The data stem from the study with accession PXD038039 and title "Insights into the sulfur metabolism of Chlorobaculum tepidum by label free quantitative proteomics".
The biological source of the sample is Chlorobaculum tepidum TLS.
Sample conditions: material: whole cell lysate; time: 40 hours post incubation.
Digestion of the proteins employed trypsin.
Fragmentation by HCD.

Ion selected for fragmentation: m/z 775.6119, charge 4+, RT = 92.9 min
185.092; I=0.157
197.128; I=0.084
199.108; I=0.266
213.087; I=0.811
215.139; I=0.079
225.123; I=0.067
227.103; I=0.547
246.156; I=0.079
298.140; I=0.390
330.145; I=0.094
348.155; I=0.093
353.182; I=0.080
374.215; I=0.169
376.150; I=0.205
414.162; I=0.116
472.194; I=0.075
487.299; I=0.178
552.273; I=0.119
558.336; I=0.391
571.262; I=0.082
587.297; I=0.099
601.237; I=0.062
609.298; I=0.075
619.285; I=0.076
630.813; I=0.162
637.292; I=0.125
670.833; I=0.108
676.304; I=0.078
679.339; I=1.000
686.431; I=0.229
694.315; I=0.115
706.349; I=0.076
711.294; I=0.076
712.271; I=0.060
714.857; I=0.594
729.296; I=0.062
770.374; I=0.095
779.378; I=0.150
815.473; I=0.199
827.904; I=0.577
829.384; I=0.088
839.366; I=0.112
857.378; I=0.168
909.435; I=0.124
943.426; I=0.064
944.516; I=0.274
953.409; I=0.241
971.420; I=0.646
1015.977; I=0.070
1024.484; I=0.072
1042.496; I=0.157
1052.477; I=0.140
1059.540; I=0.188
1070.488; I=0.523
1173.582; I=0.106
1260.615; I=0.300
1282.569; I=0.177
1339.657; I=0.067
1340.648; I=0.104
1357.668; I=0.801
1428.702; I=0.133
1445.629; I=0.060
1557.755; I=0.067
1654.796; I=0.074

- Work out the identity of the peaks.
  y2 +AR (246.156); y3 +Q (374.215); y4 +I (487.299); y5 +A (558.336); y6 +K (686.431); y7 +E (815.473); y8 +E (944.516); y9 +D (1059.540); y10 +N (1173.582); y10^2 (587.297); y11 +S (1260.615); y11^2 (630.813); y12 +P (1357.668); y12^2 (679.339); y13 +A (1428.702); y13^2 (714.857); y14 +E (1557.755); y14^2 (779.378); y15 +P (1654.796); y15^2 (827.904); y15^3 (552.273); y16^2 +Y (909.435); b5 (637.292); b6 +G (694.315); b7 +Y (857.378); b8 +N (971.420); b9 +V (1070.488); b11 +PD (1282.569); b12 +Y (1445.629); y12-H2O (1339.657); y12-NH3 (1340.648); y13-NH3^2 (706.349); y14-H2O^2 (770.374); b2-H2O (225.123); b3-H2O (353.182); b5-H2O (619.285); b6-H2O (676.304); b7-H2O (839.366); b8-H2O (953.409); b9-H2O (1052.477); a2 (215.139); a5 (609.298); a7 (829.384); a8 (943.426); a9 (1042.496); internal PS (185.092); internal VP (197.128); internal PE-CO (199.108); internal PD (213.087); internal PE (227.103); internal PEA (298.140); internal PDY (376.150); internal PSND (414.162); internal HGYN (472.194)

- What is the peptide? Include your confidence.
    ELQEHGYNVPDYPEAPSNDEEKAIQAR (almost certain, 99%)

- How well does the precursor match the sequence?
  Calc. m/z 775.6127, error -1.0 ppm.

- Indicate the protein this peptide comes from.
  Isocitrate dehydrogenase [NADP] (icd, Q8KFH5), residues 100 to 126.